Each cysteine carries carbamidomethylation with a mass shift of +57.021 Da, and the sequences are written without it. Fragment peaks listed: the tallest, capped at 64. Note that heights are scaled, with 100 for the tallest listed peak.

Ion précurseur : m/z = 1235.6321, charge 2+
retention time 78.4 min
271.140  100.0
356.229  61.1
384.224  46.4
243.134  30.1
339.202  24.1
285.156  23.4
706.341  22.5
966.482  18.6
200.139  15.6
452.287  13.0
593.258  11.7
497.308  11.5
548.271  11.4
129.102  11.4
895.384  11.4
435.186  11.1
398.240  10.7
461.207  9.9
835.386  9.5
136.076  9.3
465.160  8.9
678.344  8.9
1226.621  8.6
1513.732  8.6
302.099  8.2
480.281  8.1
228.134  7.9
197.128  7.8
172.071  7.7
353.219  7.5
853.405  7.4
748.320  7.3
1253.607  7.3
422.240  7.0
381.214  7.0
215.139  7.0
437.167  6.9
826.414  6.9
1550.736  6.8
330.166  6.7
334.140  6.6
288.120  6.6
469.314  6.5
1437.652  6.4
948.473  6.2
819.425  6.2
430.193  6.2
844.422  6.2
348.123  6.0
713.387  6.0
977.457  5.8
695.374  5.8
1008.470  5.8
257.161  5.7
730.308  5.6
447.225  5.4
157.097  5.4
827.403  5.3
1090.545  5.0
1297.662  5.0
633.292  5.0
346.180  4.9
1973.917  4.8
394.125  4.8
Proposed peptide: VGNIIDTMITDAFLKADDYIEI
Assignment confidence: strong
Other contenders: n/a
Calculated monoisotopic mass: 2469.2349 Da | Bonds covered: 10 of 21 | Organism: Homo sapiens | Observed mass: 2469.250 Da | Residues whose order the peaks leave open: V1-G2, D6-T7, T10-D11, F13-L14, K15-I22
Peak annotations: 271.140 b_3; 356.229 a_4; 384.224 b_4; 243.134 y_2-H2O; 285.156 internal-GNI; 966.482 y_8; 200.139 internal-KA; 497.308 b_5; 129.102 a_2; 435.186 internal-TDAF; 398.240 internal-GNII; 461.207 internal-IDTM; 136.076 imm Y; 465.160 internal-ADDY; 1226.621 y_10; 1513.732 y_13; 302.099 internal-ADD; 480.281 b_5-NH3; 228.134 internal-NI; 197.128 internal-IT-H2O; 172.071 internal-GN; 215.139 internal-IT; 826.414 b_8-H2O; 330.166 internal-IDT; 334.140 internal-DAF; 288.120 internal-TDA; 469.314 a_5; 948.473 y_8-H2O; 430.193 internal-KADD; 844.422 b_8; 348.123 internal-DTM; 713.387 b_7; 695.374 b_7-H2O; 447.225 internal-TMIT; 157.097 b_2; 827.403 b_8-NH3; 1297.662 y_11; 346.180 internal-TMI; 1973.917 y_17; 394.125 internal-DDY

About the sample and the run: Organism(s): Homo sapiens. The sample: clinical group: histologically normal; time: adult; material: natural killer cells; extract: basic reversed-phase peptide fractionation; method: basic reversed-phase fractionation, LTQ Orbitrap Elite; fraction: 26. Ion dissociation was performed by HCD.